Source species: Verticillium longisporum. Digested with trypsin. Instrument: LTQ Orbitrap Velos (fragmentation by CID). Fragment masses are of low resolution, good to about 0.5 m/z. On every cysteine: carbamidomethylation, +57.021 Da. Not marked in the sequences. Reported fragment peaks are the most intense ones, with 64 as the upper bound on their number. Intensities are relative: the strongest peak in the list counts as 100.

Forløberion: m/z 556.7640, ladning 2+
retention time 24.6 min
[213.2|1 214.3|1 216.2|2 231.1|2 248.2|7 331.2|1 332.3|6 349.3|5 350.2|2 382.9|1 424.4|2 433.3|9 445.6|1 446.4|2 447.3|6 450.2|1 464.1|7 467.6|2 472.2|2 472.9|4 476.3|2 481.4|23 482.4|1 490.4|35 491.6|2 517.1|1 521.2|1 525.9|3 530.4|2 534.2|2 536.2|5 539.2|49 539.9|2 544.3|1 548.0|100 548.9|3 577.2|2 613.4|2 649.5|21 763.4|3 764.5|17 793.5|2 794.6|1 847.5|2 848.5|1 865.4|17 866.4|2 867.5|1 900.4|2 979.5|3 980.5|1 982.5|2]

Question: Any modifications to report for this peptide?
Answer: Modifications to report: none.

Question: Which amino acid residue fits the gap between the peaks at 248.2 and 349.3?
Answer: Difference 101.1, in line with threonine (T) (residue mass 101.0).

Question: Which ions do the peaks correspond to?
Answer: [(231.1, "y2-NH3"), (248.2, "y2"), (332.3, "b3-H2O"), (349.3, "y3"), (433.3, "b8²⁺"), (447.3, "y4-NH3"), (464.1, "y4"), (481.4, "b9-H2O²⁺"), (490.4, "b9²⁺"), (536.2, "b5"), (548.0, "parent-H2O²⁺"), (649.5, "b6"), (763.4, "y7"), (764.5, "b7"), (865.4, "b8"), (866.4, "b8+i"), (979.5, "b9"), (980.5, "b9+i")]

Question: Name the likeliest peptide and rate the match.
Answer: VIHADLDTND - almost certain

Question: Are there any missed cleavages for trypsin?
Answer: None were missed.

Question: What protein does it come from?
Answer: Peptidoglycan-N-acetylglucosamine deacetylase like protein (HYQ45_001952, A0A8I3AWS4), residues 167 to 176; number of other genes with the same peptide: 3.